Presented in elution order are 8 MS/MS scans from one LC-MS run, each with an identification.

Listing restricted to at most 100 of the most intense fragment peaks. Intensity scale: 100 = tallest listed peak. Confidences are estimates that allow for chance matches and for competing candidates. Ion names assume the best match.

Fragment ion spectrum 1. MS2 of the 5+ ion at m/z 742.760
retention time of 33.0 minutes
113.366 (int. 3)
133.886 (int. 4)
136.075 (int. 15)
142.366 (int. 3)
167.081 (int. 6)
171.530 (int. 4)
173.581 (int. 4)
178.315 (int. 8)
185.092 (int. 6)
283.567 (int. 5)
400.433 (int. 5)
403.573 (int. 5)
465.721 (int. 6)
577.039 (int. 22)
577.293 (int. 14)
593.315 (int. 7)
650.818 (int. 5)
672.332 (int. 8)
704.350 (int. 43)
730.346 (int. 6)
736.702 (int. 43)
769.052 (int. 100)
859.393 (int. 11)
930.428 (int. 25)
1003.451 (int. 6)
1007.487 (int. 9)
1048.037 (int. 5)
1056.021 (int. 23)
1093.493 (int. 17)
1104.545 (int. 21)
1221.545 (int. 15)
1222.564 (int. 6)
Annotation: 136.075 [immonium Y]; 167.081 [int. PS-H2O]; 185.092 [int. PS]; 465.721 [b9^2]; 593.315 [y5]; 704.350 [y20^3]; 730.346 [b7]; 736.702 [y21^3]; 769.052 [y22^3]; 859.393 [b8]; 930.428 [b9]; 1007.487 [y19^2]; 1056.021 [y20^2]; 1093.493 [b10]; 1104.545 [y21^2]; 1221.545 [b11]
Leading candidate: SYLAHSAEAYQPSPPPPSSSPRPTSSHQATPSPHR
Confidence in the match: 0.90
Mods: none | Calculated mass: 3708.7669 Da | Bond coverage: 10 of 34 | Protein match: FGENESH: predicted gene_9.85 protein (FGENESH: predicted gene_9.85, A0A0K3CIW8) | Location: 99-133 | Observed mass: 3708.764 Da

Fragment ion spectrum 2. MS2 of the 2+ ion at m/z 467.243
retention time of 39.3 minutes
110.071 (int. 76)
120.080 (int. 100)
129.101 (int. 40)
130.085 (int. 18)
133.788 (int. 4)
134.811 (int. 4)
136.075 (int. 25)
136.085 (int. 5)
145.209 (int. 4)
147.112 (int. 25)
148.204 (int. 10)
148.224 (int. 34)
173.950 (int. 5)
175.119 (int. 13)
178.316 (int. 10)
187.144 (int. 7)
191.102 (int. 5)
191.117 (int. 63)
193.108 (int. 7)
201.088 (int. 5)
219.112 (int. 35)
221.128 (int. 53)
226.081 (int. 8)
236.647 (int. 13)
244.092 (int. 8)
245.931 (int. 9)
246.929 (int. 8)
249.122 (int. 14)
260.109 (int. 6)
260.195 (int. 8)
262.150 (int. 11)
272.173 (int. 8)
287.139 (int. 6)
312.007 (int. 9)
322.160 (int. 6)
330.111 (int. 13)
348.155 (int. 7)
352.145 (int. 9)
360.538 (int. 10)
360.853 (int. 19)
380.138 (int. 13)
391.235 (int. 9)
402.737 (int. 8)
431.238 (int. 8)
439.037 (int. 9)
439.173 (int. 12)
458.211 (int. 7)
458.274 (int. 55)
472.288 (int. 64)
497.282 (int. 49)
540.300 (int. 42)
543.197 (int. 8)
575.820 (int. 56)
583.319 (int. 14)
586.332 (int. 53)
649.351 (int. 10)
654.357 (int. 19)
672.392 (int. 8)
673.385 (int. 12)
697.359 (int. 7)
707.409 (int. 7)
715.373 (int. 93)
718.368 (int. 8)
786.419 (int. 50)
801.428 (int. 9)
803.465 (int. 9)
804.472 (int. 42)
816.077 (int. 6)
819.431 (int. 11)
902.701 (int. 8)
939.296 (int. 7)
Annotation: 120.080 [immonium F]; 175.119 [y1]; 191.117 [a2]; 219.112 [b2]; 236.647 [y4^2]; 262.150 [y2]; 348.155 [b3]; 472.288 [y4]; 586.332 [y5]; 697.359 [y6-H2O]; 715.373 [y6]; 786.419 [y7]
Leading candidate: FAENPLSR
Confidence in the match: 0.99
Mods: none | Calculated mass: 932.4716 Da | Bond coverage: 6 of 7 | Observed mass: 932.471 Da

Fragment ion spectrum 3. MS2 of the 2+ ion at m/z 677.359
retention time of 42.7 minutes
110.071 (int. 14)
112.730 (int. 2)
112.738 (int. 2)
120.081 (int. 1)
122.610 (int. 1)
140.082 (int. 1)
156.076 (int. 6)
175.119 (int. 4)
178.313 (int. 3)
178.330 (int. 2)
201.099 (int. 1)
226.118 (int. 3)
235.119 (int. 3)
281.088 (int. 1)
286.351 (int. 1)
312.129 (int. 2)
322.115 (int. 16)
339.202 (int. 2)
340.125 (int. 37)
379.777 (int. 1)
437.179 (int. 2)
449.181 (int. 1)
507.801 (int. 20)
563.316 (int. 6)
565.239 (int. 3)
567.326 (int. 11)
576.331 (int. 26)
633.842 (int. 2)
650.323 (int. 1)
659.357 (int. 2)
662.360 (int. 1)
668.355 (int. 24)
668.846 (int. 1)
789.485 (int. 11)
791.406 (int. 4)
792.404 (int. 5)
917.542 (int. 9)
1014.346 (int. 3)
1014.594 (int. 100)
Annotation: 110.071 [immonium H]; 175.119 [y1]; 226.118 [int. PQ]; 235.119 [int. HP]; 312.129 [a3]; 322.115 [b3-H2O]; 339.202 [int. PQI]; 340.125 [b3]; 437.179 [b4]; 507.801 [y9^2]; 563.316 [y5]; 565.239 [b5]; 567.326 [y10-H2O^2]; 576.331 [y10^2]; 633.842 [y11^2]; 668.355 [prec-H2O^2]; 668.846 [prec-NH3^2]; 789.485 [y7]; 791.406 [b7]; 917.542 [y8]; 1014.594 [y9]
Leading candidate: SDHPQILSTSLR
Confidence in the match: 0.99
Mods: none | Calculated mass: 1352.7048 Da | Bond coverage: 7 of 11 | Observed mass: 1352.703 Da

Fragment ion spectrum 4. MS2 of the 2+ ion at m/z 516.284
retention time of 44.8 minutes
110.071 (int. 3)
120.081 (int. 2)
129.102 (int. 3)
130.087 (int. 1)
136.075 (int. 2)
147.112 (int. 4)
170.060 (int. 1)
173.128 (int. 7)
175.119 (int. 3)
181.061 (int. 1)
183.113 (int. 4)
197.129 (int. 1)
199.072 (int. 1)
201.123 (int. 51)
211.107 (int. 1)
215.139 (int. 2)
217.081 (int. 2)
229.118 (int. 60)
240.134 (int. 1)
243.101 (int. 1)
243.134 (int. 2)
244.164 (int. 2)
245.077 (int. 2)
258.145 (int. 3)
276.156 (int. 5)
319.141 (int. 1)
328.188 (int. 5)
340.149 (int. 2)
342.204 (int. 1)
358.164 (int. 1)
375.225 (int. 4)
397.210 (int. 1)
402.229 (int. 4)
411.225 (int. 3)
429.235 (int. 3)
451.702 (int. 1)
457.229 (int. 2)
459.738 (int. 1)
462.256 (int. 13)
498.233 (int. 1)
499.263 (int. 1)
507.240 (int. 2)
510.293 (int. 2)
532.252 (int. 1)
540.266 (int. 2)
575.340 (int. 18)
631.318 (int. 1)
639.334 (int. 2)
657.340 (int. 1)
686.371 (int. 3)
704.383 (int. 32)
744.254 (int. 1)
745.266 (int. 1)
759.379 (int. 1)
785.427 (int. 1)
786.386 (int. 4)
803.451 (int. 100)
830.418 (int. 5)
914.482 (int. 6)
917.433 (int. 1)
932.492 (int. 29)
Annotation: 129.102 [y1-H2O]; 130.087 [y1-NH3]; 147.112 [y1]; 201.123 [a2]; 211.107 [b2-H2O]; 215.139 [int. EI-CO]; 229.118 [b2]; 243.134 [int. EI]; 258.145 [y2-H2O]; 276.156 [y2]; 328.188 [b3]; 340.149 [int. EVE-H2O]; 342.204 [int. VEI]; 358.164 [int. EVE]; 375.225 [y3]; 402.229 [y7^2]; 429.235 [a4]; 457.229 [b4]; 462.256 [y4]; 575.340 [y5]; 639.334 [b6-H2O]; 657.340 [b6]; 686.371 [y6-H2O]; 704.383 [y6]; 803.451 [y7]; 914.482 [y8-H2O]; 932.492 [y8]
Leading candidate: VEVEISVEK
Confidence in the match: 0.99
Mods: none | Calculated mass: 1030.5546 Da | Bond coverage: 8 of 8 | Observed mass: 1030.553 Da

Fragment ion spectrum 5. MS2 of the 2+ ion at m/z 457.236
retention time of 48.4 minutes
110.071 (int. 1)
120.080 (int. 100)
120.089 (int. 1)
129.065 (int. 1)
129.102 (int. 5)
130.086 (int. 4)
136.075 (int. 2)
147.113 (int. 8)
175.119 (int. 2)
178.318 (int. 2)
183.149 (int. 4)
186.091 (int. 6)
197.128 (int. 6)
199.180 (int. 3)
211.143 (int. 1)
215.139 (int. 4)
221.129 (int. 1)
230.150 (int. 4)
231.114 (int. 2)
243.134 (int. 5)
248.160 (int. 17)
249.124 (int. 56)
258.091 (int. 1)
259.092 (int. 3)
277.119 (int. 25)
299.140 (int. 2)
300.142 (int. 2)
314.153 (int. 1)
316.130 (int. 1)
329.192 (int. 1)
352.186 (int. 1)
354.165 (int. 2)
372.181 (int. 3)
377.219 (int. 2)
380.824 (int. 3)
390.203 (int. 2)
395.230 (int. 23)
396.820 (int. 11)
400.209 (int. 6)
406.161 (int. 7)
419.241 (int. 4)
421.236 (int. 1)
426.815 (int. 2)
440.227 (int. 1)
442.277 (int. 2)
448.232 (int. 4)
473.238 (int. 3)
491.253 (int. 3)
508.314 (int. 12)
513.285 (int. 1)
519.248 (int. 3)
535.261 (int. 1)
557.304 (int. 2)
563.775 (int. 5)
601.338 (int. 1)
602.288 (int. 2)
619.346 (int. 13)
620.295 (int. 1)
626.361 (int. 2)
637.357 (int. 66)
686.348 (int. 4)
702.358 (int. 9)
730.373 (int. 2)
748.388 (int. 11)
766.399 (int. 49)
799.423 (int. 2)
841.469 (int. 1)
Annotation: 120.080 [immonium F]; 129.102 [y1-H2O]; 130.086 [y1-NH3]; 147.113 [y1]; 215.139 [int. EI-CO]; 230.150 [y2-H2O]; 243.134 [int. EI]; 248.160 [y2]; 249.124 [a2]; 259.092 [int. EE]; 277.119 [b2]; 377.219 [y3-H2O]; 390.203 [int. EIF]; 395.230 [y3]; 406.161 [b3]; 448.232 [prec-H2O^2]; 491.253 [a4]; 508.314 [y4]; 519.248 [b4]; 619.346 [y5-H2O]; 637.357 [y5]; 748.388 [y6-H2O]; 766.399 [y6]
Leading candidate: FEEIFTK
Confidence in the match: 0.99
Mods: none | Calculated mass: 912.4593 Da | Bond coverage: 6 of 6 | Observed mass: 912.457 Da

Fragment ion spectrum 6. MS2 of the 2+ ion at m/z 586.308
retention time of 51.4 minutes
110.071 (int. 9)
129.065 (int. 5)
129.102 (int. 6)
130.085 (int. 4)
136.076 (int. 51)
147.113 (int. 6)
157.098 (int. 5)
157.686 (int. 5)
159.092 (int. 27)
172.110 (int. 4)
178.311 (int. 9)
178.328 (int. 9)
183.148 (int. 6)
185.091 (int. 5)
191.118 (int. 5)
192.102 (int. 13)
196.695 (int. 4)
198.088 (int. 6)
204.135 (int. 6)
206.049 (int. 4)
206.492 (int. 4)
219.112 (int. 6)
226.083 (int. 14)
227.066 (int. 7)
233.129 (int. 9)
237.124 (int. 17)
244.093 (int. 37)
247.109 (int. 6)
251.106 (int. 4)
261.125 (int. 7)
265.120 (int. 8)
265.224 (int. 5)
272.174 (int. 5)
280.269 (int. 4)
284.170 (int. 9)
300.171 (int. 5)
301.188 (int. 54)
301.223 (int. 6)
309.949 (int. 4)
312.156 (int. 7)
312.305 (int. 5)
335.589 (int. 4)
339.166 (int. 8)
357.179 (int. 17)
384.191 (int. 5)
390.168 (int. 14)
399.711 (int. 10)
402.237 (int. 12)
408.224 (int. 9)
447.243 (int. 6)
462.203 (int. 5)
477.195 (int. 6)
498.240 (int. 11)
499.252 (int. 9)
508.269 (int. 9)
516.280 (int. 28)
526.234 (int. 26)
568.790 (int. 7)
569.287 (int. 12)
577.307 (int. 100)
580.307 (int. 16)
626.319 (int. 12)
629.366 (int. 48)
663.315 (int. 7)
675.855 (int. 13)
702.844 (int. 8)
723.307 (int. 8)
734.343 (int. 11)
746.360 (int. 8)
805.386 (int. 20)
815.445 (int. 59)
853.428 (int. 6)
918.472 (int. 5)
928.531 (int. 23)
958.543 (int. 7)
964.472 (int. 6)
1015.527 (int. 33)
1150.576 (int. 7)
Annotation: 129.102 [y1-H2O]; 130.085 [y1-NH3]; 147.113 [y1]; 159.092 [immonium W]; 204.135 [y2]; 226.083 [b2-H2O]; 227.066 [b2-NH3]; 244.093 [b2]; 300.171 [int. IW]; 301.188 [y3]; 339.166 [b3-H2O]; 357.179 [b3]; 399.711 [y7-NH3^2]; 402.237 [y4]; 408.224 [y7^2]; 499.252 [y5-NH3]; 516.280 [y5]; 526.234 [b4-NH3]; 577.307 [prec-H2O^2]; 629.366 [y6]; 815.445 [y7]; 853.428 [b7-H2O]; 928.531 [y8]
Leading candidate: QDIWLNTPGK
Confidence in the match: 0.99
Mods: none | Calculated mass: 1170.6033 Da | Bond coverage: 8 of 9 | Observed mass: 1170.601 Da

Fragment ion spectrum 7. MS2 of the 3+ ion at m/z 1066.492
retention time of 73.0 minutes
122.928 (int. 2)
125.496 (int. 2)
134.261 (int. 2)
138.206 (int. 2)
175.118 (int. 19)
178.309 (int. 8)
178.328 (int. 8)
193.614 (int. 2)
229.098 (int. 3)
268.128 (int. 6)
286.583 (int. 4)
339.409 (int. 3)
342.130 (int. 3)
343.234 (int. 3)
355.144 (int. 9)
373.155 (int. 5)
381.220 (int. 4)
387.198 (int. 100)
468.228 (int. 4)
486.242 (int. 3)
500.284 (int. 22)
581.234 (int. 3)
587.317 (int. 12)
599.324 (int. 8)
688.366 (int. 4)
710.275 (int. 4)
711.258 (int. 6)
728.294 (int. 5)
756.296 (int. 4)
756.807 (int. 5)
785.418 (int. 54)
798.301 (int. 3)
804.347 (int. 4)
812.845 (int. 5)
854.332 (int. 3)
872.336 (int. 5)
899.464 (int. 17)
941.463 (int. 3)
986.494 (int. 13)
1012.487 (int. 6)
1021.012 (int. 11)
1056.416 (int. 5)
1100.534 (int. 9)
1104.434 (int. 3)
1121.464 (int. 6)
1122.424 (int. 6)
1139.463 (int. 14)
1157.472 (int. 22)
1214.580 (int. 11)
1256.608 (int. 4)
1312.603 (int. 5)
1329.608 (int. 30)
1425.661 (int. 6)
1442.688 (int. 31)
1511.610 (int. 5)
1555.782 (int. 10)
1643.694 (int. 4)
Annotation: 175.118 [y1]; 342.130 [int. PDE]; 373.155 [int. PMGS]; 387.198 [y3]; 486.242 [int. PMGSL]; 500.284 [y4]; 581.234 [b6-H2O]; 587.317 [y5]; 599.324 [int. PMGSLI]; 688.366 [y6]; 710.275 [b7-H2O]; 711.258 [b7-NH3]; 728.294 [b7]; 785.418 [y7]; 798.301 [b8-NH3]; 854.332 [b9-H2O]; 872.336 [b9]; 899.464 [y8]; 986.494 [y9]; 1012.487 [y19-NH3^2]; 1021.012 [y19^2]; 1056.416 [b11]; 1100.534 [y10]; 1139.463 [b12-H2O]; 1157.472 [b12]; 1214.580 [y11]; 1329.608 [y12]; 1425.661 [y13-NH3]; 1442.688 [y13]; 1511.610 [b16-H2O]; 1555.782 [y14]
Leading candidate: QSNGPDESGPSTPMGSLILDNNSNPTSLPDR
Confidence in the match: 0.99
Mods: none | Calculated mass: 3196.4579 Da | Bond coverage: 17 of 30 | Observed mass: 3196.454 Da

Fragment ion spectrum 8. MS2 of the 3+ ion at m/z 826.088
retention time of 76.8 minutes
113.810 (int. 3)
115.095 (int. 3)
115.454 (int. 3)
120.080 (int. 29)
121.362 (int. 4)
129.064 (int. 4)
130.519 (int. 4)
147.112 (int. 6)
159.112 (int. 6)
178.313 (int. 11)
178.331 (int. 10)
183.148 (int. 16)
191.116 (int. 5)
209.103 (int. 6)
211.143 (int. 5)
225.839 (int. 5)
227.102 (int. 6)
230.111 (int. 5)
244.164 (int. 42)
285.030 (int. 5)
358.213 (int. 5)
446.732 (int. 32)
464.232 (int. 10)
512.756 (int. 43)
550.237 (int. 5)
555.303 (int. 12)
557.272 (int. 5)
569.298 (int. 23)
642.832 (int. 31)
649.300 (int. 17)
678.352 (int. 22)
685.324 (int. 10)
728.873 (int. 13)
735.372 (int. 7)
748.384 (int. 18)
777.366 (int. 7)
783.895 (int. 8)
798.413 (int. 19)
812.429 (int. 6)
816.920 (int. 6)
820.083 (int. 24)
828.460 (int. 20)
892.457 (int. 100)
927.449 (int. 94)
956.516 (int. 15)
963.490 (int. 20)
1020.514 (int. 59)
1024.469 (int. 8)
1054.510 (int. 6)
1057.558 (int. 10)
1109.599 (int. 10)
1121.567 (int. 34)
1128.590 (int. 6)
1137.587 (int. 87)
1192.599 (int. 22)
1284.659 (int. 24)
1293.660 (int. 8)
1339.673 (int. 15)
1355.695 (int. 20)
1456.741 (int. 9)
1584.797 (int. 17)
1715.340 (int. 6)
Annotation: 120.080 [immonium F]; 129.064 [int. GA]; 147.112 [y1]; 183.148 [int. PI-CO]; 211.143 [int. PI]; 227.102 [int. EP]; 230.111 [int. ATG]; 244.164 [y2]; 358.213 [int. PIF]; 446.732 [y8^2]; 464.232 [b8^2]; 512.756 [b9^2]; 557.272 [b5]; 569.298 [b10^2]; 642.832 [b11^2]; 649.300 [int. PTM[+15.9949]FGV]; 678.352 [b12^2]; 685.324 [b6]; 728.873 [b13^2]; 748.384 [b14-H2O^2]; 783.895 [b15-H2O^2]; 798.413 [b7]; 820.083 [prec-H2O^3]; 828.460 [y8-CH4SO]; 892.457 [y8]; 927.449 [b8]; 956.516 [y10-CH4SO]; 963.490 [y9]; 1020.514 [y10]; 1057.558 [y11-CH4SO]; 1109.599 [a10]; 1121.567 [y11]; 1137.587 [b10]; 1192.599 [y12]; 1284.659 [b11]; 1339.673 [y13]; 1355.695 [b12]; 1456.741 [b13]; 1584.797 [b15]
Leading candidate: DGVREQIEPIFATGAPTM[+15.9949]FGVPK
Confidence in the match: 0.99
Mods: oxidation on M18 | Calculated mass: 2475.2468 Da | Bond coverage: 13 of 22 | Observed mass: 2475.242 Da

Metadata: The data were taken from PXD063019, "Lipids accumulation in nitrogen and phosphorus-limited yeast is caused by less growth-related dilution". The study's record names Yarrowia lipolytica and Rhodotorula toruloides. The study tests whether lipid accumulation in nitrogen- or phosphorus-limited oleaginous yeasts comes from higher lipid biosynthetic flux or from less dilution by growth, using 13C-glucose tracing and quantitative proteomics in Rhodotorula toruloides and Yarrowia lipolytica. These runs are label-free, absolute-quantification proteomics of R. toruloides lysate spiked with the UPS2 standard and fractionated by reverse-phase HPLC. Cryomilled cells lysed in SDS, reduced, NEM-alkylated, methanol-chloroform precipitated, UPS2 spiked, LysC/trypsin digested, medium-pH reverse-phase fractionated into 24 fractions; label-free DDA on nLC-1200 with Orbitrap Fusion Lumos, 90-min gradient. Proteolytic enzyme: trypsin. Fragmented using HCD.